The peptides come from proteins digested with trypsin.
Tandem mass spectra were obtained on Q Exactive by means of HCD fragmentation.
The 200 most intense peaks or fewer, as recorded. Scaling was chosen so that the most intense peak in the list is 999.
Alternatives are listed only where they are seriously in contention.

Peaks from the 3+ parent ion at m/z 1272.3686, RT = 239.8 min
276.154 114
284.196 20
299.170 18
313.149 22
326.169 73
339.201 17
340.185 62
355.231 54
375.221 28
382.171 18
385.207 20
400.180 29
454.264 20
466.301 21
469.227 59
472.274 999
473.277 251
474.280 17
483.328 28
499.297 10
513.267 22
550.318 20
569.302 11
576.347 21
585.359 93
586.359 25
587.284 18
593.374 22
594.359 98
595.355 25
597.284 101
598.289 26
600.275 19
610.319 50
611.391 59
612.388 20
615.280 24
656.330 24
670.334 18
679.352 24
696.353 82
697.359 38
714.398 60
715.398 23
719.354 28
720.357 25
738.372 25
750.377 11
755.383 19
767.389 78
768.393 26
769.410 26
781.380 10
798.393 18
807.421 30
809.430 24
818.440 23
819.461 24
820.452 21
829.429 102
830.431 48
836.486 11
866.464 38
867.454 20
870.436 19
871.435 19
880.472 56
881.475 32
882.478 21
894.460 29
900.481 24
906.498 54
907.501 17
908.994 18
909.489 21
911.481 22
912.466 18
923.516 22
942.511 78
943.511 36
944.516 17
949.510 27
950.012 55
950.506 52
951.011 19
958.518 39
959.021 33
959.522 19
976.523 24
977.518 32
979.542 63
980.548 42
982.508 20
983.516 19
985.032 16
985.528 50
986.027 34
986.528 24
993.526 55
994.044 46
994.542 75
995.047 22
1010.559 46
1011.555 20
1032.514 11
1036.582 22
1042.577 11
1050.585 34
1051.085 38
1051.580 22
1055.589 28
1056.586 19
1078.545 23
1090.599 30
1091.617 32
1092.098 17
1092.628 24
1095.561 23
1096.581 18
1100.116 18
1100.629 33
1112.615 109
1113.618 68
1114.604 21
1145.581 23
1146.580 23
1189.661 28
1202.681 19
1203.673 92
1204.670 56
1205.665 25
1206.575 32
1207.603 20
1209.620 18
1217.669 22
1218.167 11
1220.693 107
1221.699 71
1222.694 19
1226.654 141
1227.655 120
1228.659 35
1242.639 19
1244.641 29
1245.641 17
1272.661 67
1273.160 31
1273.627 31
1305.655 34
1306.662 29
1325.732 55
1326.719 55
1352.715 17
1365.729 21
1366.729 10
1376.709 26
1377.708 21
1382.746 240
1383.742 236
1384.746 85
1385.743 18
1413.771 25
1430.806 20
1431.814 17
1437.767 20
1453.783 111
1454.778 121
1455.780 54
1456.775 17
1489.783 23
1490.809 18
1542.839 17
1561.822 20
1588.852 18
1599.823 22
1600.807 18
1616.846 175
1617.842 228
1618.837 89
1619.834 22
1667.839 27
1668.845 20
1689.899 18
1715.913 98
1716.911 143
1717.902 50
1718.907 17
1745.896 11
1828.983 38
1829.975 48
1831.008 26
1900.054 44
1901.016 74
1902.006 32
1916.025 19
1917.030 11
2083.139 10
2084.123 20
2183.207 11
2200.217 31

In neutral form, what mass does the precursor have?
It comes to 3814.084 Da, via (m/z − 1.00728) × 3.

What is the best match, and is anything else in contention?
1. QLLKQPQSSPLPLEEQVAIVYAGVNGLLDEIPVEK, probability 0.99

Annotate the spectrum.
y2 276.154, int(VAI) 284.196, int(QVA) 299.170, int(PQS) 313.149, int(PVE) 326.169, int(PLE) 340.185, b3 355.231, y3 375.221, int(SSPL) 385.207, int(PQSS) 400.180, y4-H2O 454.264, b4-NH3 466.301, int(PLEE) 469.227, y4 472.274, y4 iso1 473.277, y4 iso2 474.280, b4 483.328, int(PLPLE) 550.318, y5 585.359, y5 iso1 586.359, b5-H2O 593.374, b5-NH3 594.359, int(PLEEQ) 597.284, int(PLEEQ) iso1 598.289, int(PQSSPL) 610.319, b5 611.391, int(PLEEQV) 696.353, int(PLEEQV) iso1 697.359, y6 714.398, y6 iso1 715.398, b7-NH3 819.461, y7 829.429, y7 iso1 830.431, b7 836.486, b16-NH3++ 900.481, b8-NH3 906.498, b8-NH3 iso1 907.501, b16++ 908.994, b16++ iso1 909.489, b8 923.516, y8 942.511, y8 iso1 943.511, y8 iso2 944.516, b17-H2O++ 949.510, b17-NH3++ 950.012, b17-NH3++ iso1 950.506, b17-NH3++ iso2 951.011, b17++ 958.518, b17++ iso1 959.021, b17++ iso2 959.522, b18-H2O++ 985.032, b18-NH3++ 985.528, b18-NH3++ iso1 986.027, b18-NH3++ iso2 986.528, b9-NH3 993.526, b18++ 994.044, b18++ iso1 994.542, b18++ iso2 995.047, b9 1010.559, b9 iso1 1011.555, b19++ 1050.585, b19++ iso1 1051.085, b19++ iso2 1051.580, y9 1055.589, y9 iso1 1056.586, b20-NH3++ 1091.617, b20++ 1100.116, y10 1112.615, y10 iso1 1113.618, b11-H2O 1202.681, b11-NH3 1203.673, b11-NH3 iso1 1204.670, b11-NH3 iso2 1205.665, y11-NH3 1209.620, b11 1220.693, b11 iso1 1221.699, b11 iso2 1222.694, y11 1226.654, y11 iso1 1227.655, y11 iso2 1228.659, y12 1325.732, y13-NH3 1365.729, y13-NH3 iso1 1366.729, y13 1382.746, y13 iso1 1383.742, y13 iso2 1384.746, y13 iso3 1385.743, y27-H2O++ 1437.767, y14 1453.783, y14 iso1 1454.778, y14 iso2 1455.780, y14 iso3 1456.775, b14-NH3 1542.839, y15-NH3 1599.823, y15 1616.846, y15 iso1 1617.842, y15 iso2 1618.837, y15 iso3 1619.834, y16 1715.913, y16 iso1 1716.911, y16 iso2 1717.902, y16 iso3 1718.907, y17 1828.983, y17 iso1 1829.975, y18 1900.054, b17 1916.025, b17 iso1 1917.030, b19-NH3 2083.139

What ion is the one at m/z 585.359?
The ion y5 gives the peak at m/z 585.359; it corresponds to the last 5 residues (IPVEK), charge 1+.

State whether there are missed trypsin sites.
The sequence shows 1: after K4.